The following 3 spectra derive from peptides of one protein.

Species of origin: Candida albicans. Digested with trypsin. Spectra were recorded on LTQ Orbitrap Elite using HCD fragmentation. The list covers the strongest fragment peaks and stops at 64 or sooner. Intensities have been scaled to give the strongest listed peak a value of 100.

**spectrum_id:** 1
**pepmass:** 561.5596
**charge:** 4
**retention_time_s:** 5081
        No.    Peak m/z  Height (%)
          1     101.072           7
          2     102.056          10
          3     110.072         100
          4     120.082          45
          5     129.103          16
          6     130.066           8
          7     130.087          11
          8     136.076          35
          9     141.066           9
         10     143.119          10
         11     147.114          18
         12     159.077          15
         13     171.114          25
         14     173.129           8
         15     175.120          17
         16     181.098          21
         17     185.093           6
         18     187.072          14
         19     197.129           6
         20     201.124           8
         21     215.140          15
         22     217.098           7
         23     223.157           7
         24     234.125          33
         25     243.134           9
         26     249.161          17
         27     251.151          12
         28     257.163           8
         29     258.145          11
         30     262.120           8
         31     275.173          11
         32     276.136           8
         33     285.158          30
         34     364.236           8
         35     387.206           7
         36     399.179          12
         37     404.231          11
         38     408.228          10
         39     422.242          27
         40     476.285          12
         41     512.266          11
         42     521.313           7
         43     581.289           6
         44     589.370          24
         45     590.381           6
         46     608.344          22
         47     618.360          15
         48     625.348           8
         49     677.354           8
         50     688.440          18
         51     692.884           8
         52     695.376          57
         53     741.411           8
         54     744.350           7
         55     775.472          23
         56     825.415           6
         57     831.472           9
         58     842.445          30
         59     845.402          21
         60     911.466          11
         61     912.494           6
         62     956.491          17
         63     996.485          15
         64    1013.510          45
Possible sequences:
* NFHLIHPSASINHSVLSTLR (prob. 99%)
Identified fragments: 175.120 y1 +R, 476.285 y4 +STL, 589.370 y5 +L, 688.440 y6 +V, 775.472 y7 +S, 692.884 y13^2, 741.411 y14^2 +P, 262.120 b2 +NF, 399.179 b3 +H, 512.266 b4 +L, 625.348 b5 +I, 234.125 a2, 364.236 internal-HLI, 110.072 imm(H), 120.082 imm(F)

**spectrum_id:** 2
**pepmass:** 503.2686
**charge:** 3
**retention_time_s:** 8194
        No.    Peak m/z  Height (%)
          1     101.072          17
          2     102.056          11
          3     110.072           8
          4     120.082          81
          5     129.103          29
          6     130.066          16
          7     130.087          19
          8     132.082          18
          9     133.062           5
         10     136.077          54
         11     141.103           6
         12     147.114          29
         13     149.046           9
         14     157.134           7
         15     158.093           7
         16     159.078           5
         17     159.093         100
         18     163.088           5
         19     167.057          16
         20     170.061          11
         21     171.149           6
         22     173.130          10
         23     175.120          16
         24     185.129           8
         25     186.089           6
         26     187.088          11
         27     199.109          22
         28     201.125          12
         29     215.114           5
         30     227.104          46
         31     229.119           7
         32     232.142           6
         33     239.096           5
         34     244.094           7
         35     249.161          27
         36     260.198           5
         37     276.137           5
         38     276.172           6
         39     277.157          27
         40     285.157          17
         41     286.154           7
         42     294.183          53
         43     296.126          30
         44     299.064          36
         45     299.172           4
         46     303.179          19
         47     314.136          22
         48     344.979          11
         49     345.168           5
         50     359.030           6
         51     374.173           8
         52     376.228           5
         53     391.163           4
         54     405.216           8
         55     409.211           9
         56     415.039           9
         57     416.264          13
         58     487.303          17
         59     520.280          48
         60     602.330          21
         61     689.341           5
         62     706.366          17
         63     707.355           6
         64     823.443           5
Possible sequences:
* LYVPESIWPEFK (prob. 99%)
Identified fragments: 147.114 y1 +K, 294.183 y2 +F, 520.280 y4 +PE, 706.366 y5 +W, 277.157 b2 +LY, 376.228 b3 +V, 602.330 b5 +PE, 689.341 b6 +S, 129.103 y1-H2O, 130.087 y1-NH3, 276.172 y2-H2O, 405.216 y3-H2O, 345.168 y5-NH3^2, 249.161 a2, 173.130 internal-SI-CO, 199.109 internal-PE-CO, 201.125 internal-SI, 227.104 internal-PE, 296.126 internal-PES-H2O, 314.136 internal-PES, 374.173 internal-PEF, 102.056 imm(E), 120.082 imm(F), 136.077 imm(Y), 159.093 imm(W)

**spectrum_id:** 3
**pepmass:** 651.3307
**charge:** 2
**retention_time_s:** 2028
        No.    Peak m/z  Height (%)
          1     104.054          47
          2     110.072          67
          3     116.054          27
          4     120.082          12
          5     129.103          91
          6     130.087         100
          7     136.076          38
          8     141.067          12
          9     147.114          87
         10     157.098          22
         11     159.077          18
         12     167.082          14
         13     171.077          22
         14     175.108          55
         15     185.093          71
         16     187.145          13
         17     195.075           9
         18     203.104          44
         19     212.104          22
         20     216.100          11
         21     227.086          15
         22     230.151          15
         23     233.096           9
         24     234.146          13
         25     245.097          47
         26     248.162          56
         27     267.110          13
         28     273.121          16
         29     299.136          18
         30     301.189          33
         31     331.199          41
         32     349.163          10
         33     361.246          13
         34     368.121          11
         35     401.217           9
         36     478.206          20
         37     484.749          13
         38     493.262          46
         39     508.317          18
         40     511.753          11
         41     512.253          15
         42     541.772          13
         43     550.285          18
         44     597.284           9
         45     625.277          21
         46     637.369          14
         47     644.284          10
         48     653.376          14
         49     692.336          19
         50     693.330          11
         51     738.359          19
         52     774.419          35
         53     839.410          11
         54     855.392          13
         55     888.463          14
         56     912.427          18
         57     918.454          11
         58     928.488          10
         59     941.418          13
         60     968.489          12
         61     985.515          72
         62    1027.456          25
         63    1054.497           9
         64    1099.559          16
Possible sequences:
* TTNPNHEFLTK (prob. 99%)
Identified fragments: 147.114 y1 +K, 248.162 y2 +T, 361.246 y3 +L, 508.317 y4 +F, 774.419 y6 +HE, 888.463 y7 +N, 985.515 y8 +P, 493.262 y8^2, 1099.559 y9 +N, 550.285 y9^2, 203.104 b2 +TT, 941.418 b8, 1054.497 b9 +L, 129.103 y1-H2O, 130.087 y1-NH3, 230.151 y2-H2O, 968.489 y8-NH3, 484.749 y8-NH3^2, 541.772 y9-NH3^2, 185.093 b2-H2O, 299.136 b3-H2O, 175.108 a2, 212.104 internal-NP, 216.100 internal-TN, 267.110 internal-HE, 349.163 internal-PNH, 478.206 internal-PNHE, 625.277 internal-PNHEF, 738.359 internal-PNHEFL, 110.072 imm(H), 120.082 imm(F)

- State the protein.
  Multifunctional fusion protein (PUT2, Q5AK46).

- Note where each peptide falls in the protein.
  NFHLIHPSASINHSVLSTLR (348-367), LYVPESIWPEFK (383-394), TTNPNHEFLTK (467-477).

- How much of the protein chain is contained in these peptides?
  They cover 7% of the protein, 43 of its 595 residues.